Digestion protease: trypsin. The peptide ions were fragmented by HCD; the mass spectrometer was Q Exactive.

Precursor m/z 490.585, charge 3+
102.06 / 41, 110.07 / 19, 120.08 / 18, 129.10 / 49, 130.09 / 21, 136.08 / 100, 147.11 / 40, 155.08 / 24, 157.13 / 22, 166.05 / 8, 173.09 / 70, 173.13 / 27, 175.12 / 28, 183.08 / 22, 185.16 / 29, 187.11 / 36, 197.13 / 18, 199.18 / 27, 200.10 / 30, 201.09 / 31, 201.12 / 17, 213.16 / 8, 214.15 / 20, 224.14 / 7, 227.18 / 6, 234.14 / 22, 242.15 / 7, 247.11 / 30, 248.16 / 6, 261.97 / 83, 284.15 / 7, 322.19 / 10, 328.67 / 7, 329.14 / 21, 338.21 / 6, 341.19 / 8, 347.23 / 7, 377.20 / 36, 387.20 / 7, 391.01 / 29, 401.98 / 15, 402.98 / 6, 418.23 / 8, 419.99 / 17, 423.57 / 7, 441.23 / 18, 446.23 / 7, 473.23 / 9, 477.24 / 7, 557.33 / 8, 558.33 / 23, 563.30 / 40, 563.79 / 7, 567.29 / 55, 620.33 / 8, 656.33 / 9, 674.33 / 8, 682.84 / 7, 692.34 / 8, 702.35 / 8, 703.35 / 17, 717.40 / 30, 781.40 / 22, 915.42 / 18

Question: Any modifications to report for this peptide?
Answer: No modification to report.

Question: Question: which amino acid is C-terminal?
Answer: Lysine, symbol K.

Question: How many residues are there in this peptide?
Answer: Length: 13 residues.

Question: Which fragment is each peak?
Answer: imm(E) 102.06; imm(H) 110.07; y1-H2O 129.10; y1-NH3 130.09; imm(Y) 136.08; y1 147.11; a2 173.09; b2-H2O 183.08; b2 201.09; y5²⁺ 284.15; b3 329.14; y3 341.19; y5 567.29; y8 915.42

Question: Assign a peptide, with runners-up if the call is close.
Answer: AEQIIANYPEGHK (0.99)

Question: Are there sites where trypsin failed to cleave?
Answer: No missed sites.

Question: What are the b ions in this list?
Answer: b2 and b3.

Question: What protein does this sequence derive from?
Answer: NADH dehydrogenase [ubiquinone] flavoprotein 2, mitochondrial (TRIADDRAFT_24589, B3RVX4, Trichoplax adhaerens), residues 23 to 35.

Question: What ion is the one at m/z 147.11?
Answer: Peak m/z 147.11 -> y1: the last residue (K), charge 1+.